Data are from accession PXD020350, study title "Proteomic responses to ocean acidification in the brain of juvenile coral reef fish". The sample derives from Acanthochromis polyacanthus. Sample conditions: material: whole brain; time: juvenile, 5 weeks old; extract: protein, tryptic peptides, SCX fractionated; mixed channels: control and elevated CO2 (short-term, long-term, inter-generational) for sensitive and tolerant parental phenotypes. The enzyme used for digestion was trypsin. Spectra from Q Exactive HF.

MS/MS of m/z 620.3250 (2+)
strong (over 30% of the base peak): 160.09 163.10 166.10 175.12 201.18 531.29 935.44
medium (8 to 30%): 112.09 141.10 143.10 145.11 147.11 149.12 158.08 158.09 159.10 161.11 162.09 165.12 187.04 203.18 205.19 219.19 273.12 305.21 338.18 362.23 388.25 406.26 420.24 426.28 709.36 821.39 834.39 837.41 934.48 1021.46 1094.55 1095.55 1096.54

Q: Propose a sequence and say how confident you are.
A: [iTRAQ8plex]-TTSDGALDR
ID confidence: very strong

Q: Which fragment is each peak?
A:
175.12	y1 +R
531.29	y5
834.39	y8 +TSD
406.26	b1 +[iTRAQ8plex]-T
709.36	b4 +TSD
837.41	b6 +GA
158.09	y1-NH3
273.12	y2-NH3
112.09	imm R-NH3
305.21	tag ion

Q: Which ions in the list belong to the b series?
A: b1, b4 and b6.

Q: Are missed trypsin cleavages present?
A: No.